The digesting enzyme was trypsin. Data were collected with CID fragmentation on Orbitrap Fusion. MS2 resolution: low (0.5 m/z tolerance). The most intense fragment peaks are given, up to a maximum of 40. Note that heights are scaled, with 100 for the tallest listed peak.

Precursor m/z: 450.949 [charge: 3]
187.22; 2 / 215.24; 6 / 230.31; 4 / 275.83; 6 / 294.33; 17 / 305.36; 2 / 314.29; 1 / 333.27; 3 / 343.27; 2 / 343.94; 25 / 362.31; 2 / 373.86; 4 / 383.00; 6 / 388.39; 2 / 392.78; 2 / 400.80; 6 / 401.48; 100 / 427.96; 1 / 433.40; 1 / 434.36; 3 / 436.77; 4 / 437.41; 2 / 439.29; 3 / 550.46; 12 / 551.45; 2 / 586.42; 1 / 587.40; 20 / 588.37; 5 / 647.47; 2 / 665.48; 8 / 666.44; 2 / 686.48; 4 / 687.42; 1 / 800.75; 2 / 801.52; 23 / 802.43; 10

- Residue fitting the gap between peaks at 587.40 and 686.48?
  Peak-to-peak difference 99.08; matches valine (V), residue mass 99.07.

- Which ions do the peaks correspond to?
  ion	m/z
y2 +VK(tmtpro)	550.46
y2^2	275.83
y3 +D	665.48
y3^2	333.27
y4^2 +V	383.00
b1 +(tmtpro)-G	362.31
b3 +PQ	587.40
b3^2	294.33
b4 +V	686.48
b4^2	343.94
b5 +D	801.52
b5^2	401.48
y1-NH3	434.36
y3-H2O	647.47
y4-H2O^2	373.86
y2 13C	551.45
b3 13C	588.37
y3 13C	666.44
b4 13C	687.42
b5 13C	802.43

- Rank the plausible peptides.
  (tmtpro)-GPQVDVK(tmtpro) [0.98]

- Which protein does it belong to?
  Protein AHNAK2 (AHNAK2, Q8IVF2), residues 1098 to 1104 (other genes whose proteins hold it: 1).

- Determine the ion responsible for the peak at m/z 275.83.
  The ion at m/z 275.83 is y2^2, corresponding to the last 2 residues (VK), charge 2+.

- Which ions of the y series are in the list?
  y2, y3 and y4.